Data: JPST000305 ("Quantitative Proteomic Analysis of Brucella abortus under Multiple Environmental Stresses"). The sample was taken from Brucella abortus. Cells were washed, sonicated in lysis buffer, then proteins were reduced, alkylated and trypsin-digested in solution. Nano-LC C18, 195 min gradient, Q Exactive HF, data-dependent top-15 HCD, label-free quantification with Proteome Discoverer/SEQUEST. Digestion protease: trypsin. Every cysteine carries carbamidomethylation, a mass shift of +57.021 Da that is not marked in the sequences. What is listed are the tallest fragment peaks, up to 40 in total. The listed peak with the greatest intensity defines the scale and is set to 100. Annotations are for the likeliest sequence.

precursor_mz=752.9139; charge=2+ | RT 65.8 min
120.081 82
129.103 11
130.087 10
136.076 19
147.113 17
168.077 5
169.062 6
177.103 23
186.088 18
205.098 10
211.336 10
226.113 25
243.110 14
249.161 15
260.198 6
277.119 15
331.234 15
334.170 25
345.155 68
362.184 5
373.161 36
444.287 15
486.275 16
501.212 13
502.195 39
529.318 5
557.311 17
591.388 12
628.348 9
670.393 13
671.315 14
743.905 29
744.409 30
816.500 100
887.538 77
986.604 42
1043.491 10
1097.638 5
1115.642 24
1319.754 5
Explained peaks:
147.11	y1
260.20	y2
331.23	y3
591.39	y5
816.50	y7
887.54	y8
986.60	y9
1115.64	y10
186.09	b2
243.11	b3
129.10	y1-18
130.09	y1-17
1097.64	y10-18
168.08	b2-18
169.06	b2-17
501.21	b5-18
502.20	b5-17
671.32	b7-18
1043.49	b10-18
743.91	prec-18(2+)
177.10	int GF-28
205.10	int GF
277.12	int FE
486.28	int PQFL
557.31	int PQFLA
670.39	int PQFLAL
120.08	F immonium
744.41	prec-18(2+) M+1
Match: QGGFEVAPQFLALK
Assignment confidence: confident, 99%
Molecular formula: C71H109N17O19
Mass error: +3.1 ppm
Explained intensity: 74%
Bond coverage: 10 of 13
Taxon: Brucella abortus
Observed mass: 1503.813 Da
Residues the ladder does not order: Q1-G2, P8-Q9, F10-L11